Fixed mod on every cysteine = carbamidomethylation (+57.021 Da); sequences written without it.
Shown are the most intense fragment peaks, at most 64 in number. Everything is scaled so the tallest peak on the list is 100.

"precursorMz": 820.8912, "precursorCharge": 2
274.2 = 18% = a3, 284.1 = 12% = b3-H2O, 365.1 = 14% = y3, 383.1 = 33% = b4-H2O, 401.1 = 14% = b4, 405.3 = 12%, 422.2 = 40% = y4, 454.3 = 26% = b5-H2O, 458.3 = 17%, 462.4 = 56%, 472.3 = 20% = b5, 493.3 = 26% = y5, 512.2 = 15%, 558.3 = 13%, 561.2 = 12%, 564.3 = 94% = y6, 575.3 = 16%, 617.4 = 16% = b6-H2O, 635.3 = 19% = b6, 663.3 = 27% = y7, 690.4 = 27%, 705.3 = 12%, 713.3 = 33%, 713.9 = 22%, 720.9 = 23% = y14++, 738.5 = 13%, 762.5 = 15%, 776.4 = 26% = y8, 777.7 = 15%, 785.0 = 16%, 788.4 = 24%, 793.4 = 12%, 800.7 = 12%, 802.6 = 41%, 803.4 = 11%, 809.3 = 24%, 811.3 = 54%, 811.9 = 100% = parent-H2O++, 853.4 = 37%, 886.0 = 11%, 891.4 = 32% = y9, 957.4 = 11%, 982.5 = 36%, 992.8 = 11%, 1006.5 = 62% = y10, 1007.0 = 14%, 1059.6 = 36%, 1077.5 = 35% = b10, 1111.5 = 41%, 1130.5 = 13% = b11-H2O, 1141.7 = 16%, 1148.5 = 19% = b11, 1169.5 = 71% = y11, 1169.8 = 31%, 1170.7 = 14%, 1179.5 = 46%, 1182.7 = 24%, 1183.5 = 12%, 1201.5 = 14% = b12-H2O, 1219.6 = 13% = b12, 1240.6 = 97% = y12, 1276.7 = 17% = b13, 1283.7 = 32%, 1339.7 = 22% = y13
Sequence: AETVAYDDLVAAGSMK (confident, 99%)
Modifications: none; Chemical formula: C70H113N17O26S; Matched intensity: 52%; Bond coverage: 12 of 15; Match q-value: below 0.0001

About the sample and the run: Species of origin: Prymnesium parvum. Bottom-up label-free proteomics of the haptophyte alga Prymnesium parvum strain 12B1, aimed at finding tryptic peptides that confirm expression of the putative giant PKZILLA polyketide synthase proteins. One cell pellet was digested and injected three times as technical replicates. Sample conditions: strain: 12B1; material: lyophilized cell pellet; extract: tryptic peptides (urea/SDS lysate). Cleavage enzyme: trypsin. Tandem mass spectra were obtained on Orbitrap Fusion by means of CID fragmentation. Expect fragment mass errors of up to 0.5 m/z.